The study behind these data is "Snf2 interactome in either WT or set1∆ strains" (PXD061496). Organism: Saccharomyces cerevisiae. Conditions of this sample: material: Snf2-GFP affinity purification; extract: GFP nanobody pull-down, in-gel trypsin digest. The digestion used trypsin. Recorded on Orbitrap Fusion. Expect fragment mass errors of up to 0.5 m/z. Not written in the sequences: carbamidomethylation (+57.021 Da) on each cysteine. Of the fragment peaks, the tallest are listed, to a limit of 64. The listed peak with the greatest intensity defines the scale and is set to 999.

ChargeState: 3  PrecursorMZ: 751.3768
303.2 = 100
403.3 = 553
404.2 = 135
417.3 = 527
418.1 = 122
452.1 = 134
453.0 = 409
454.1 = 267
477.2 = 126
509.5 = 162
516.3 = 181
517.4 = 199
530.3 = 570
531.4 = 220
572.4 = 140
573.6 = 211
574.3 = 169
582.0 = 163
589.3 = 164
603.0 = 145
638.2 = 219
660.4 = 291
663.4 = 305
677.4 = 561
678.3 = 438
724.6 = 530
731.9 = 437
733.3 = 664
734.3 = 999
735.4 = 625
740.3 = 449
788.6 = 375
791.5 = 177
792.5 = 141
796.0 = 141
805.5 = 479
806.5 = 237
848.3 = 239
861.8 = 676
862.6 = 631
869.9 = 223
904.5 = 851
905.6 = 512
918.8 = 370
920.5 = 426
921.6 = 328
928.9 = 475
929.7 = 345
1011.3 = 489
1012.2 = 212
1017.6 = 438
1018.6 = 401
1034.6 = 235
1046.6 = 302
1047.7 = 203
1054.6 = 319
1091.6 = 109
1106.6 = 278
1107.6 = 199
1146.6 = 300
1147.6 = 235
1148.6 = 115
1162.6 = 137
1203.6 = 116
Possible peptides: no peptide assigned